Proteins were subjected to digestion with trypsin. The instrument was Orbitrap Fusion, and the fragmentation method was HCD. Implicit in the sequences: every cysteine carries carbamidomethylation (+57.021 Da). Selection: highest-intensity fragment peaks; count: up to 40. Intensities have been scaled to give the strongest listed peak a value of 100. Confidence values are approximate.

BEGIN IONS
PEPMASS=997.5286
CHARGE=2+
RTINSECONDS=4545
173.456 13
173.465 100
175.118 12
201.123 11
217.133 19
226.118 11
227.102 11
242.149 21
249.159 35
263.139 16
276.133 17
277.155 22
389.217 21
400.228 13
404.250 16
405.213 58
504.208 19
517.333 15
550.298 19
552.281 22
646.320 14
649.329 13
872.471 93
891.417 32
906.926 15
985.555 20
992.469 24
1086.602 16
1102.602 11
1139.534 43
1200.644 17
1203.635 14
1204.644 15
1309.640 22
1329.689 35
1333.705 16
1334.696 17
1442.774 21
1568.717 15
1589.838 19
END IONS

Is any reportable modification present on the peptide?
None.

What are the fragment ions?
404.250 = y4, 517.333 = y5 +L, 872.471 = y8 +PEE, 985.555 = y9 +L, 1086.602 = y10 +T, 1200.644 = y11 +N, 1329.689 = y12 +E, 1442.774 = y13 +I, 1589.838 = y14 +F, 277.155 = b2 +YL, 405.213 = b3 +Q, 552.281 = b4 +F, 891.417 = b7-NH3, 992.469 = b8-NH3, 249.159 = a2, 201.123 = int(LS), 227.102 = int(PE), 242.149 = int(LQ), 276.133 = int(QF), 389.217 = int(LQF)

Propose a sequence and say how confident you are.
1. YLQFIENTLPEELSGIK (almost certain, 99%)

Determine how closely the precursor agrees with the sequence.
The calculated m/z equals 997.5277; accordingly, the error equals +0.9 ppm.

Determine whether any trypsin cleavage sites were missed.
There are none.